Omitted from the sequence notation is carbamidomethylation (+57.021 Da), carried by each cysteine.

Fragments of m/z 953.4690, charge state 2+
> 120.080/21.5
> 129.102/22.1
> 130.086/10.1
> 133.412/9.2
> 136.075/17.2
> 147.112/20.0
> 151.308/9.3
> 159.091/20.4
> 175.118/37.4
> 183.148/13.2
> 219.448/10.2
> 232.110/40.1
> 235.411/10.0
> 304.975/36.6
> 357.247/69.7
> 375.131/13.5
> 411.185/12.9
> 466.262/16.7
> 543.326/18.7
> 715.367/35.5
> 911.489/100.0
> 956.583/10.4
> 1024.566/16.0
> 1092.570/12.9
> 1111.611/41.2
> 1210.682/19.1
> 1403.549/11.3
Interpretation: CVDSSFVSLPVPESNLR
Conf.: 0.90
Molecular formula: C82H132N22O28S
Precursor error: -3.5 ppm
Explained intensity: 49%
Protein match: Telomere-associated protein RIF1 (Rif1, Q6PR54)
Observed mass: 1904.923 Da
Stretches of unproven order: C1-D3, S4-F6, P10-V11, P12-L16
Fragment annotation: immonium F 120.080; y1 175.118; a2 232.110; b3 375.131; y6 715.367; y8 911.489; y9 1024.566; y10 1111.611; y11 1210.682

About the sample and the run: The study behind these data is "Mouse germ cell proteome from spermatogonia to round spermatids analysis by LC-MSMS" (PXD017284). Source organism: Mus musculus. Enzyme used for proteolysis: trypsin. Instrument: Q Exactive HF; fragmentation: HCD.